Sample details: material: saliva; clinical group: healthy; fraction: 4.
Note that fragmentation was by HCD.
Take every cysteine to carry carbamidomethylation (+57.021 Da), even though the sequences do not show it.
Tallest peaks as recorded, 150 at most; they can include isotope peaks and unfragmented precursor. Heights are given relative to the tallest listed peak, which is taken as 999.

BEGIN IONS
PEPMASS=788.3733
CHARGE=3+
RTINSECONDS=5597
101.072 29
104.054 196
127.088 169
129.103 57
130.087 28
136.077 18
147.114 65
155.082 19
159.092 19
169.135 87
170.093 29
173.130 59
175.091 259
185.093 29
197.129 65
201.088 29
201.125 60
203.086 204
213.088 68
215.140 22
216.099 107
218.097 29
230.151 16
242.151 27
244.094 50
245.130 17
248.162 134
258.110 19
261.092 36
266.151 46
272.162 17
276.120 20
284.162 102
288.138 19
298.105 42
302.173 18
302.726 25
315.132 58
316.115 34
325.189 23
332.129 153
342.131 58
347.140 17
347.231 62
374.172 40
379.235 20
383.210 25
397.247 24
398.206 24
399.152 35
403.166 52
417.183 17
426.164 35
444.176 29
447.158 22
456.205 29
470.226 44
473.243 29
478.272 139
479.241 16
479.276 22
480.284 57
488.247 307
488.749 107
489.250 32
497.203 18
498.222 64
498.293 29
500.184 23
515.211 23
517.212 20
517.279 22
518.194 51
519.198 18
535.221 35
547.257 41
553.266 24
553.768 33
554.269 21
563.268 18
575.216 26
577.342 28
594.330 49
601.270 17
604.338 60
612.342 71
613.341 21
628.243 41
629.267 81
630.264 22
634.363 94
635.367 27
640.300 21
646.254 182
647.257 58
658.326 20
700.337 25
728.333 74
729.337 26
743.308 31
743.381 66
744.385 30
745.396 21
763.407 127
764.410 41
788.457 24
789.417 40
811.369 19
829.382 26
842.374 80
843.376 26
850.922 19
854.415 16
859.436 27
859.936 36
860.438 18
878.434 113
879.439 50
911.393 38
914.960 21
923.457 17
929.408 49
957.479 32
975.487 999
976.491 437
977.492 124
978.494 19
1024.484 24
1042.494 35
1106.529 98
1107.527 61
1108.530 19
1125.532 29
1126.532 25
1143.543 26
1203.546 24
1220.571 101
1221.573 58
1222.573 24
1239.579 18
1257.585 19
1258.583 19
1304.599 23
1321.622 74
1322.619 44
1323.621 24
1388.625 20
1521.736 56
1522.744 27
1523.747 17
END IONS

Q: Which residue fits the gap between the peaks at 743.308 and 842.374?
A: The observed gap, 99.066, agrees with the residue mass of valine (V), 99.068.

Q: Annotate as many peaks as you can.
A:
147.114,y1 +K
248.162,y2 +T
347.231,y3 +V
478.272,y4 +M
577.342,y5 +V
634.363,y6 +G
763.407,y7 +E
878.434,y8 +D
975.487,y9 +P
488.247,y9++
1106.529,y10 +M
553.768,y10++
1220.571,y11 +N
1321.622,y12 +T
1521.736,y14 +SL
859.436,y16++ +PV
923.457,y17++ +Q
203.086,b2 +AM
332.129,b3 +E
403.166,b4 +A
518.194,b5 +D
646.254,b6 +Q
743.308,b7 +P
842.374,b8 +V
929.408,b9 +S
1042.494,b10 +L
1143.543,b11 +T
1257.585,b12 +N
1388.625,b13 +M
129.103,y1-H2O
130.087,y1-NH3
230.151,y2-H2O
957.479,y9-H2O
479.241,y9-H2O++
1203.546,y11-NH3
1304.599,y12-NH3
850.922,y16-NH3++
500.184,b5-H2O
628.243,b6-H2O
911.393,b9-H2O
1024.484,b10-H2O
1125.532,b11-H2O
1239.579,b12-H2O
175.091,a2
169.135,int(PV-CO)
173.130,int(SL-CO)
185.093,int(PD-CO)
197.129,int(PV)
201.088,int(EA)
201.125,int(SL)
213.088,int(PD)
215.140,int(LT)
216.099,int(TN)
244.094,int(DQ)
261.092,int(ME)
266.151,int(PVS-H2O)
284.162,int(PVS)
288.138,int(GVM)
298.105,int(EAD-H2O)
302.173,int(SLT)
315.132,int(ADQ)
316.115,int(EAD)
325.189,int(QPV)
342.131,int(PDE)
347.140,int(TNM)
397.247,int(PVSL)
399.152,int(PDEG)
417.183,int(EGVM)
444.176,int(EADQ)
447.158,int(MEAD)
498.222,int(PDEGV)
498.293,int(PVSLT)
612.342,int(PVSLTN)
629.267,int(PDEGVM)
101.072,Q immonium
104.054,M immonium
479.276,y4 M+1
488.749,y9++ M+1
489.250,y9++ M+2
519.198,b5 M+1
554.269,y10++ M+1
613.341,int(PVSLTN) M+1
635.367,y6 M+1
647.257,b6 M+1
764.410,y7 M+1
843.376,b8 M+1
859.936,y16++ M+1
860.438,y16++ M+2
879.439,y8 M+1
976.491,y9 M+1
977.492,y9 M+2
978.494,y9 M+3
1107.527,y10 M+1
1108.530,y10 M+2
1126.532,b11-H2O M+1
1221.573,y11 M+1
1222.573,y11 M+2
1258.583,b12 M+1
1322.619,y12 M+1
1323.621,y12 M+2
1522.744,y14 M+1
1523.747,y14 M+2

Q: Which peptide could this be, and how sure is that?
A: AMEADQPVSLTNMPDEGVMVTK (confident)

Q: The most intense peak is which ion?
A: The peak at m/z 975.487 is the ion y9, which here means the last 9 residues (PDEGVMVTK), charge 1+.